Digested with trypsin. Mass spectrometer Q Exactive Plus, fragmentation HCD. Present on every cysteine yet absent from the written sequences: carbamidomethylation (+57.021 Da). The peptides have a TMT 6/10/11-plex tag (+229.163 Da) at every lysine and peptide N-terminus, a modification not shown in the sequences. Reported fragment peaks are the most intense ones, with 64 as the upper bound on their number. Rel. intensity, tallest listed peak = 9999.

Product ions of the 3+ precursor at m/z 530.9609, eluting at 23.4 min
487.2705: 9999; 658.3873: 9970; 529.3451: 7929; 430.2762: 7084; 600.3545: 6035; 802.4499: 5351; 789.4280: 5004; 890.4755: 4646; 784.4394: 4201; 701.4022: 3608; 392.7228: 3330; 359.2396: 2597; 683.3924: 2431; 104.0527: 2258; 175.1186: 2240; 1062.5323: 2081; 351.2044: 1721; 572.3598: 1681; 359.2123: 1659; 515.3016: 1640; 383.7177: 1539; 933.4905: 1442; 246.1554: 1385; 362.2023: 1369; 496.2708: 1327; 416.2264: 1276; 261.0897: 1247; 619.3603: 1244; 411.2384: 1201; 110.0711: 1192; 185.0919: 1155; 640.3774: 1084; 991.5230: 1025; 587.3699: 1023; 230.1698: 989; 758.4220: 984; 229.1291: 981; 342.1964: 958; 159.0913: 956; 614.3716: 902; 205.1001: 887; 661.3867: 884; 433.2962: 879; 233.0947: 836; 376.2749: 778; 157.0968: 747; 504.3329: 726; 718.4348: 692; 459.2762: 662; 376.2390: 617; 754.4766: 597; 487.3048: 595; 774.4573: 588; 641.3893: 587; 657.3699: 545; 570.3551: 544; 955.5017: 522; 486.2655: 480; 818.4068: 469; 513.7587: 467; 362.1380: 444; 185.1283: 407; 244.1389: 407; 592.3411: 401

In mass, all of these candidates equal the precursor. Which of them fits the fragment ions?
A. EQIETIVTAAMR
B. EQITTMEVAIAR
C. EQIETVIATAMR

Chosen: B (EQITTMEVAIAR). Ion types: b and y; matched: 6 for A, 16 for B and 6 for C.

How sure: 0.99
Assignments:
mz,ion
104.0527,immonium M
175.1186,y1
185.1283,int(AI)
205.1001,int(TM-CO)
229.1291,y2-NH3
230.1698,intact tag
233.0947,int(TM)
246.1554,y2
261.0897,int(ME)
359.2123,b1
359.2396,y3
362.1380,int(TME)
430.2762,y4
459.2762,a2
487.2705,b2
529.3451,y5
572.3598,a3
600.3545,b3
640.3774,y6-H2O
658.3873,y6
683.3924,b4-H2O
701.4022,b4
774.4573,a5
784.4394,b5-H2O
789.4280,y7
802.4499,b5
890.4755,y8
933.4905,b6
991.5230,y9
1062.5323,b7